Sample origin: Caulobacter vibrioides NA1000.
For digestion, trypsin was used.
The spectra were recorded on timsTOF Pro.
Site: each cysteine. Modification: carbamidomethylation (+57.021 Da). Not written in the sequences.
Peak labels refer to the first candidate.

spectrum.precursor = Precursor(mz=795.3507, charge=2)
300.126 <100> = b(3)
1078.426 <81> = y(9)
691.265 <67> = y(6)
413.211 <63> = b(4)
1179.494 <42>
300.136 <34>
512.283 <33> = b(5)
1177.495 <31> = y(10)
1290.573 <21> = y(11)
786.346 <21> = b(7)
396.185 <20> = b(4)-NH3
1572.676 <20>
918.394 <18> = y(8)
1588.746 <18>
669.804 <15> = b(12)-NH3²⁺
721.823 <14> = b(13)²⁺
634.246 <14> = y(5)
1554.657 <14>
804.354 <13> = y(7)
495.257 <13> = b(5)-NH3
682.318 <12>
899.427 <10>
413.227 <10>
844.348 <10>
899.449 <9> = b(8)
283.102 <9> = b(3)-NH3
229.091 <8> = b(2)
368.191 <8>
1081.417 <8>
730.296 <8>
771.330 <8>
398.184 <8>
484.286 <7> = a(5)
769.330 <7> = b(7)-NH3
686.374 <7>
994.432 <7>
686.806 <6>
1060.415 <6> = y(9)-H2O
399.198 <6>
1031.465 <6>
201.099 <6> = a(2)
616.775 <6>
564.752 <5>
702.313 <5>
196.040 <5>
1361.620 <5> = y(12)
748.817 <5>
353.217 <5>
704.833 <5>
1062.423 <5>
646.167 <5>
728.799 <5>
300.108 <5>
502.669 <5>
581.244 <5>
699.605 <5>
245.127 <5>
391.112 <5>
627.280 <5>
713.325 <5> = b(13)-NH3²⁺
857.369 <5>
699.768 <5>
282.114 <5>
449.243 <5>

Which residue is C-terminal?
E, that is, glutamate.

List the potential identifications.
NNAIVCNIGHFDSE
Assignment confidence: high